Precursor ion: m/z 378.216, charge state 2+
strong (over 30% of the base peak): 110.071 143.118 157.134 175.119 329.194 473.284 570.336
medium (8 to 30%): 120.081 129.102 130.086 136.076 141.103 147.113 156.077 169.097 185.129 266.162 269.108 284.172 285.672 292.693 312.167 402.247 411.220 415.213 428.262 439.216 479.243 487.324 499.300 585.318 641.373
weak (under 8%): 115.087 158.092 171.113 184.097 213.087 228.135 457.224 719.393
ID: GIGLMHK (confident)
Modified residues: none
Monoisotopic mass: 754.4160 Da
Bonds covered: 5 of 6
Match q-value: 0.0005
Protein's organism: Mycobacterium tuberculosis
Residues whose order the peaks leave open: G1-I2
Peak labels:
147.113  y1
284.172  y2
415.213  y3
585.318  y5
171.113  b2
228.135  b3
129.102  y1-H2O
130.086  y1-NH3
266.162  y2-H2O
143.118  a2
439.216  internal GLMH
110.071  immonium H
Further peaks fit a co-eluting peptide: LAAAVPGR (2+, m/z 377.73): y1 175.119, b2 185.129, y3 329.194, y4 428.262, y5 499.300, y6 570.336, y7 641.373

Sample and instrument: The specimen is from Mycobacterium tuberculosis H37Rv. Proteolytic enzyme: trypsin. For these measurements the instrument was Orbitrap Eclipse.